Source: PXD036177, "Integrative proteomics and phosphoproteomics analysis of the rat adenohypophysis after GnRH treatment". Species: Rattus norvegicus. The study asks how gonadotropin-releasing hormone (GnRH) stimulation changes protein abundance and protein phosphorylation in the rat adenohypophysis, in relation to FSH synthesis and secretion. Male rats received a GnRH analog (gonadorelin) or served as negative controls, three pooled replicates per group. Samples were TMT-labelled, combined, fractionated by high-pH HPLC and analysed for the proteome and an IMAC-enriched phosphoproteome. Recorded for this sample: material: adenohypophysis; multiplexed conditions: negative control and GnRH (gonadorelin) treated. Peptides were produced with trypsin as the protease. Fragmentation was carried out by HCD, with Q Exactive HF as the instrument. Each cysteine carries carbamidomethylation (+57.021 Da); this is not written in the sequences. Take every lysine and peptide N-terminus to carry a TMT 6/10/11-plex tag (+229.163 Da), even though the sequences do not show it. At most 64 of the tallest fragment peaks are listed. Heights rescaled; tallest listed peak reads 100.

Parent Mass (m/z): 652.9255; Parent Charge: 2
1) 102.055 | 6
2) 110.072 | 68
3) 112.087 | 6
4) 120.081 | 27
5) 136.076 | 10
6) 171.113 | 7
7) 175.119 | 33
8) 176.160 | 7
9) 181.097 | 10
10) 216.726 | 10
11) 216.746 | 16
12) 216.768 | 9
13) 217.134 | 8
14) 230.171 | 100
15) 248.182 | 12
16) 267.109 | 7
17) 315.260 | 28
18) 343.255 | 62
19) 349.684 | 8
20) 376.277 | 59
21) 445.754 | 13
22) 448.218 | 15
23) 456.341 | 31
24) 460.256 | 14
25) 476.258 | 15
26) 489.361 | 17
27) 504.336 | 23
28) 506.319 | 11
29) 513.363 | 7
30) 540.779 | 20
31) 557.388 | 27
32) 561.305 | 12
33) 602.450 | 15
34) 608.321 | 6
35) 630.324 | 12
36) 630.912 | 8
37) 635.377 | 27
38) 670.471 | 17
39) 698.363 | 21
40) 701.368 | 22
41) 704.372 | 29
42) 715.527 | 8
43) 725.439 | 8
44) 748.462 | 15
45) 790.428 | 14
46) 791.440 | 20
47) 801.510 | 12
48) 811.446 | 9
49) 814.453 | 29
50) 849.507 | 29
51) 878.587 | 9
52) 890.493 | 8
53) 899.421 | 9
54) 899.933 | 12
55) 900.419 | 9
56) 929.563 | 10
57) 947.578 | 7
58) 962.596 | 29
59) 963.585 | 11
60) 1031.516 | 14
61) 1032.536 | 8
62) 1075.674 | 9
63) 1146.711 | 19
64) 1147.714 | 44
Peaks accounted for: y1 +K (376.277), y2 +Q (504.336), y3 +M (635.377), y4 +L (748.462), y5 +T (849.507), y6 +L (962.596), b1 +L (343.255), b2 +L (456.341), b3 +T (557.388), b4 +L (670.471), b5 +M (801.510), b6 +Q (929.563), a1 (315.260), whole tag (230.171)
Sequence: LLTLMQK
Chance of being right: 99%
Chemical formula: C54[13C]8H111N11[15N]2O14S
Explained intensity: 39%
Backbone bonds with an ion: 6 of 6
Species: Rattus norvegicus
Precursor neutral mass: 1303.836 Da
Residues whose order the peaks leave open: none